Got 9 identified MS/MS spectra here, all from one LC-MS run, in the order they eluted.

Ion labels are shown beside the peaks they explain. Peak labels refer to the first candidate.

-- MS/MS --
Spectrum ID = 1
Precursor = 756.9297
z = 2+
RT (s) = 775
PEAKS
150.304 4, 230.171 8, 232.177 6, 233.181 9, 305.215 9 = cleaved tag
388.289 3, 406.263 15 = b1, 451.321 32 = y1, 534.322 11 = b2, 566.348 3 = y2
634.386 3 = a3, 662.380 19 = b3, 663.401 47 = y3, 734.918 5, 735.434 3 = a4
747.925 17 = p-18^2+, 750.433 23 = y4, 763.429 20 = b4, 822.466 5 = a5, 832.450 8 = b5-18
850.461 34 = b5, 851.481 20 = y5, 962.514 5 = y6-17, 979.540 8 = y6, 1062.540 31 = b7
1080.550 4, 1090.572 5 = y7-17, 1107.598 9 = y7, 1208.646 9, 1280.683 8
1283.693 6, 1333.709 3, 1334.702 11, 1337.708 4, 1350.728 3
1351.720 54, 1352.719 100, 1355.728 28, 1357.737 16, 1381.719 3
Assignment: (tmtpro)-TQQTSPDK(tmtpro)
Assignment confidence: 0.99
Lower-ranked matches: n/a

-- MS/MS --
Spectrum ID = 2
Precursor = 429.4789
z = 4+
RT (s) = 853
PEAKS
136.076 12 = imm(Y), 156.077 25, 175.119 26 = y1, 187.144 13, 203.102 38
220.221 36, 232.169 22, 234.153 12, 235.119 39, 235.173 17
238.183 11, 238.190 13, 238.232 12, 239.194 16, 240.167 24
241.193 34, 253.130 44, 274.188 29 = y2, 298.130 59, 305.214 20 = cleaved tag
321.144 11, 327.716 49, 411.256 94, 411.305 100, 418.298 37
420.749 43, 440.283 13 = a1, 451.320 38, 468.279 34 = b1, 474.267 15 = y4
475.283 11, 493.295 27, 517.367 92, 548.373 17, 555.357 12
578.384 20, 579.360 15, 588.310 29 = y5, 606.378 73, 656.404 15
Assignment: (tmtpro)-YHTINGHNAEVR
Assignment confidence: 0.90
Lower-ranked matches: n/a

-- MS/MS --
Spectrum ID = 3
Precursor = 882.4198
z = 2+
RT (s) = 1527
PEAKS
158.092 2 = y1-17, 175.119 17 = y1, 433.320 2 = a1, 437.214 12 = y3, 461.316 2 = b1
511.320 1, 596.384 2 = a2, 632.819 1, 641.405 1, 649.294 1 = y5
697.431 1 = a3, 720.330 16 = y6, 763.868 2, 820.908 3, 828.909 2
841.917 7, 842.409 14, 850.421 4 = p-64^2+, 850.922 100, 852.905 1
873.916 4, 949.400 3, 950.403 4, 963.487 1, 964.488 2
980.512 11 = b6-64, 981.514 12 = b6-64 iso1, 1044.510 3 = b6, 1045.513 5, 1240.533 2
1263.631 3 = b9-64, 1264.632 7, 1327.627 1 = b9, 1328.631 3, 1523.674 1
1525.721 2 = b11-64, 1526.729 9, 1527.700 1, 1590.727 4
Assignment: (tmtpro)-RYTM(ox)GDAPDFDR
Assignment confidence: 0.90
Lower-ranked matches: n/a

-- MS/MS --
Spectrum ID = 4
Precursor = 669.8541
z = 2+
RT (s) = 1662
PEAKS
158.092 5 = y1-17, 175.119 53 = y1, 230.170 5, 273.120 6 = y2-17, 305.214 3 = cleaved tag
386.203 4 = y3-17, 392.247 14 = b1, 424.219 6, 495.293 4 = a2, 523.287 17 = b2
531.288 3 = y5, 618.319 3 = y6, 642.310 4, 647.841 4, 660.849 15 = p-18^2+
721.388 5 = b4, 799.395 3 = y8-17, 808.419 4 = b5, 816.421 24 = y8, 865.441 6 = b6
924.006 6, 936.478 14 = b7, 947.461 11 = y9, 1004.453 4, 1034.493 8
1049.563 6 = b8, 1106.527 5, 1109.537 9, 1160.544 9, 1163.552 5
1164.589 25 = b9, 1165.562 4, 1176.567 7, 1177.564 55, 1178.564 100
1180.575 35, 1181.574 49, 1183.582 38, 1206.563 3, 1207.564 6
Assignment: (tmtpro)-SMPTSGALDR
Assignment confidence: 0.99
Lower-ranked matches: n/a

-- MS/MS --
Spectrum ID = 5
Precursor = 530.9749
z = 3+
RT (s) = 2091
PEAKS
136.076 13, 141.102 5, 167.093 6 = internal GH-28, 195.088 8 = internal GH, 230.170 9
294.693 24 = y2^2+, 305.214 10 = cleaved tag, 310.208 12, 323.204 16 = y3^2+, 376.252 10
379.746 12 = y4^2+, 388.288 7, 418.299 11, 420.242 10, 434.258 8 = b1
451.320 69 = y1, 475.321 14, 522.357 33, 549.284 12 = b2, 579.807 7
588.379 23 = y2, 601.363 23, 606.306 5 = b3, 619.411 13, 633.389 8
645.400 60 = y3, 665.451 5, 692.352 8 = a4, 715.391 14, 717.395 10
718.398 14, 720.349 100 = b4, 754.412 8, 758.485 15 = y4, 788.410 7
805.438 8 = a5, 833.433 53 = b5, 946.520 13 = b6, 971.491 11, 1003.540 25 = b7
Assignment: (tmtpro)-EDGNILGHK(tmtpro)
Assignment confidence: 0.99
Lower-ranked matches: n/a

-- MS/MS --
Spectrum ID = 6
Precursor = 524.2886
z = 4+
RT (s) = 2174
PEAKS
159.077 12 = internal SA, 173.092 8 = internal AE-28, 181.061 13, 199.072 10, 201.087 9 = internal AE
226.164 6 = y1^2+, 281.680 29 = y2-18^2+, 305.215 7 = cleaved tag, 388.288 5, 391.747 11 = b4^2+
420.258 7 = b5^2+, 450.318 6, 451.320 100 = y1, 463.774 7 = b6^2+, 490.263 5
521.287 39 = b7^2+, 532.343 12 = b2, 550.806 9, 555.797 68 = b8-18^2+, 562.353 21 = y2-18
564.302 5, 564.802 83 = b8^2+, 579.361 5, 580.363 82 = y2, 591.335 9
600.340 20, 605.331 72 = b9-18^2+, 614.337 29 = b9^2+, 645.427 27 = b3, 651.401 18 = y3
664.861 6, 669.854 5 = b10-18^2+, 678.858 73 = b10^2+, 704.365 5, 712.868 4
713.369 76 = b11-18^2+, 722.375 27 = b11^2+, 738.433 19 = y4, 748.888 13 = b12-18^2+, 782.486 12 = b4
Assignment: (tmtpro)-NIIHGSDSVESAEK(tmtpro)
Assignment confidence: 0.99
Lower-ranked matches: n/a

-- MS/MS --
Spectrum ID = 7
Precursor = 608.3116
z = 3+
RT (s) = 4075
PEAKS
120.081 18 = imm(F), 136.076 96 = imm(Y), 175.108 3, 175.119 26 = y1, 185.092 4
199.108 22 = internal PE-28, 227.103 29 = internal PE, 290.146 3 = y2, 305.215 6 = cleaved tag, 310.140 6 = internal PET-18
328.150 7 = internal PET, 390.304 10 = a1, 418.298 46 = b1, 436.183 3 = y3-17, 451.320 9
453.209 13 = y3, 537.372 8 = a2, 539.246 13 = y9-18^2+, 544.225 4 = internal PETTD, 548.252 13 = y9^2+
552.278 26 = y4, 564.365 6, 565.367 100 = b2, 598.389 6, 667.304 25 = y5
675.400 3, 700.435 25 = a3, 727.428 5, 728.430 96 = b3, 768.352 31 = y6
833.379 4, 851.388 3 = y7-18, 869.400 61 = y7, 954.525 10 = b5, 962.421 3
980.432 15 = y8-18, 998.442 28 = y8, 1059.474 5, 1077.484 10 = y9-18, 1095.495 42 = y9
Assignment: (tmtpro)-IFYPETTDVYDR
Assignment confidence: 0.99
Lower-ranked matches: n/a

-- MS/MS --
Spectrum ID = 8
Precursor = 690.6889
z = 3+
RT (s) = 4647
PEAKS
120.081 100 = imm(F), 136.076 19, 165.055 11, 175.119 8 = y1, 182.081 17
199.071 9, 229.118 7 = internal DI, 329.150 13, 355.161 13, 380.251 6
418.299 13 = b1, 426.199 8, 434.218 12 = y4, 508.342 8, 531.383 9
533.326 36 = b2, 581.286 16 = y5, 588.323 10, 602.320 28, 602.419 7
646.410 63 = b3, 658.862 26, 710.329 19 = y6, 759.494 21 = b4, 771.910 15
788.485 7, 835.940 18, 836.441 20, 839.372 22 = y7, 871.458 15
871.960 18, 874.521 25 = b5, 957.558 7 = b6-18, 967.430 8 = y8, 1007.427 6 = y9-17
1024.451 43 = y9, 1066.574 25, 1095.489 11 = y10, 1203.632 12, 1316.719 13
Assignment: (tmtpro)-LDILDTAGQEEFGAMR
Assignment confidence: 0.99
Lower-ranked matches: n/a

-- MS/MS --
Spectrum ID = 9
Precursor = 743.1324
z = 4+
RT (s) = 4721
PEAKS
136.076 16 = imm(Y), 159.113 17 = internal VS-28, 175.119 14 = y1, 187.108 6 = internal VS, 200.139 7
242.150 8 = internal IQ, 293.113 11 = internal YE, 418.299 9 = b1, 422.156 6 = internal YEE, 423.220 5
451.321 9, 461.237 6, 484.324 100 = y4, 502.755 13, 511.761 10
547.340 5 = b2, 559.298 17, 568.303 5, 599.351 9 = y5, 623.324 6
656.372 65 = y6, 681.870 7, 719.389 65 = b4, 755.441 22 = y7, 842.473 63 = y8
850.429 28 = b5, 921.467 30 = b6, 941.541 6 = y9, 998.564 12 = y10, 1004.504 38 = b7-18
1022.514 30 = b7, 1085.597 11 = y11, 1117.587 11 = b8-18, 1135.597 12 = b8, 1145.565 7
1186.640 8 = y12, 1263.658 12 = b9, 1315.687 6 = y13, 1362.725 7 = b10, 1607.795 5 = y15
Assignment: (tmtpro)-LEGDMATIQVYEETSGVSVGDPVLR
Assignment confidence: 0.99
Lower-ranked matches: n/a

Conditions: The material is from Mus musculus. The sample: extract: streptavidin-enriched biotinylated proteins; fraction: fraction 4. Protease used: trypsin. Fragmentation | HCD.